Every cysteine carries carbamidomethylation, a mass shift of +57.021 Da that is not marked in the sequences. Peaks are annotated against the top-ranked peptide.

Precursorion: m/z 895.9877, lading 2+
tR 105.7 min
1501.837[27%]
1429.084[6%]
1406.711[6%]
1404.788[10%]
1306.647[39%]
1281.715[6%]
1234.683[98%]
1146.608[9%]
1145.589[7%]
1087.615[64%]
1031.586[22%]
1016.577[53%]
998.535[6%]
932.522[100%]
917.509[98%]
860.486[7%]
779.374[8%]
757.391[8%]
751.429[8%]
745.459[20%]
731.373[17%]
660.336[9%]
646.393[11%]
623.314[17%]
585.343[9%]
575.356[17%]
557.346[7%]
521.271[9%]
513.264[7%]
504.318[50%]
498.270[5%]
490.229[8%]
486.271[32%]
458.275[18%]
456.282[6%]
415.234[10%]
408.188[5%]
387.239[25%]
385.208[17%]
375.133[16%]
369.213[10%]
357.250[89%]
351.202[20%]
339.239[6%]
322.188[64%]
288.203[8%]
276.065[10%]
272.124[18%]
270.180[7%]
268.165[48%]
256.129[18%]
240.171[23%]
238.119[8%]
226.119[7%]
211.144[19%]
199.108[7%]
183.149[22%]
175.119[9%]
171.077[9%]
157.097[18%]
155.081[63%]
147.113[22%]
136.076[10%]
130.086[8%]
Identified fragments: 130.086 -> y1-NH3, 147.113 -> y1, 155.081 -> internal-PG, 171.077 -> b2-H2O, 183.149 -> internal-PL-CO, 199.108 -> internal-TP, 211.144 -> internal-PL, 238.119 -> internal-TPG-H2O, 256.129 -> internal-TPG, 268.165 -> internal-PGI, 272.124 -> b3-H2O, 339.239 -> y3-H2O, 357.250 -> y3, 369.213 -> internal-TPGI, 415.234 -> internal-PGIF, 486.271 -> internal-PGIFA, 504.318 -> y4, 575.356 -> y5, 585.343 -> internal-PGIFAV, 646.393 -> y6, 745.459 -> y7, 751.429 -> y15++, 757.391 -> b8-H2O, 860.486 -> y8, 917.509 -> y9, 1016.577 -> y10, 1087.615 -> y11, 1145.589 -> b12, 1234.683 -> y12, 1404.788 -> y14, 1501.837 -> y15
Candidate peptides: {"TSTPGIFAVGDVAAFPLK": 0.99}
Calculated mass: 1789.9614 Da
Error: -0.3 ppm
Share of listed intensity explained: 62%
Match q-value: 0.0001
From protein: monodehydroascorbate reductase (NADH) (KK1_014061, A0A151SV13)
Position in protein: 335-352
Organism: Cajanus cajan
Likely also present: GVLDVCDVPLVSVDFR (2+, m/z 895.46): 157.097 -> b2, 175.119 -> y1, 270.180 -> b3, 322.188 -> y2, 385.208 -> b4, 623.314 -> y5, 932.522 -> y8, 1031.586 -> y9, 1146.608 -> y10, 1306.647 -> y11

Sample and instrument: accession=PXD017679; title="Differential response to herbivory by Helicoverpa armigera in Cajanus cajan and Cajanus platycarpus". Species: Cajanus cajan. Recorded for this sample: material: leaf. Enzymatic digestion was performed using trypsin. The mass spectrometer was Q Exactive HF.